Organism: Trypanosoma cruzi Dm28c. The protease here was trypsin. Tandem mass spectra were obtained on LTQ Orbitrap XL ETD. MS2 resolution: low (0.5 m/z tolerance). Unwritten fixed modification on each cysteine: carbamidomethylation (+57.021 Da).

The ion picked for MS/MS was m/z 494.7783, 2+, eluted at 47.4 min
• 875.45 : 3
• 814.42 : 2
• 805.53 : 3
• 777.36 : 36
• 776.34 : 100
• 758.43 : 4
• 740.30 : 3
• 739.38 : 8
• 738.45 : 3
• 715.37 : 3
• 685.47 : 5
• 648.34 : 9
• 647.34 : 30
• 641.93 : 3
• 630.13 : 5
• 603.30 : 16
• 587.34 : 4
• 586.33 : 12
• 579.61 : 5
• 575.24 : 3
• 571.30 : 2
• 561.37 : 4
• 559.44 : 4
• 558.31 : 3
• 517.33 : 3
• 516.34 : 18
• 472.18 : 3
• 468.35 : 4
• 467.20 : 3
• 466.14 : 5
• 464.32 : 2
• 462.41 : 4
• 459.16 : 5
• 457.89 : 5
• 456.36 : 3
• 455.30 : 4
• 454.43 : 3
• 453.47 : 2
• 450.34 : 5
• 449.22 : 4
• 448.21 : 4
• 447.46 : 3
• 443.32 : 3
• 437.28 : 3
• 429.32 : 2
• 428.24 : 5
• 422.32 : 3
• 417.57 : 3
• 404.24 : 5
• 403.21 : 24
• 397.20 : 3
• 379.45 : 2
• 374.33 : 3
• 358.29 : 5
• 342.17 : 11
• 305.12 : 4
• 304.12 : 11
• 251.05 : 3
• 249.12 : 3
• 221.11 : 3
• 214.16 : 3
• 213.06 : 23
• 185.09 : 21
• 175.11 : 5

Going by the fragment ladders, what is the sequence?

Charge 2+ and m/z 494.7783 put the neutral mass of the precursor at 987.542 Da.

Take water plus a proton (19.018) as the start and read the y series from the C-terminus:
y1 175.11: +156.09 = R
y2 304.12: +129.01 = E
y3 403.21: +99.09 = V
y4 516.34: +113.13 = L/I
y5 647.34: +131.00 = M
y6 776.34: +129.00 = E
y7 875.45: +99.11 = V
Beyond the last y ion, up to the whole peptide (MH+): 113.10 = L/I

Beginning at a proton (1.007), read the b ions from the N-terminus:
b2 213.06: +212.05 = a gap that may be D + P, or L/I + V (this step gives no order)
b3 342.17: +129.11 = E
b5 586.33: +244.16 = a gap that may be D + E, or F + P, or L/I + M, or M(+15.99) + P (this step gives no order)
b6 685.47: +99.14 = V
b7 814.42: +128.95 = E
Step from the final b ion to the whole peptide (MH+ - H2O): 156.12 = R

With a calculated mass of 987.542 Da, LVEMLVER is the matched peptide. Caveat: nothing in these steps tells L from I.

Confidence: 0.99
Annotated peaks:
175.11 → y1
185.09 → a2
213.06 → b2
304.12 → y2
342.17 → b3
403.21 → y3
404.24 → y3 13C
455.30 → b4-H2O
516.34 → y4
517.33 → y4 13C
558.31 → a5
586.33 → b5
587.34 → b5 13C
647.34 → y5
648.34 → y5 13C
685.47 → b6
758.43 → y6-H2O
776.34 → y6
777.36 → y6 13C
814.42 → b7
875.45 → y7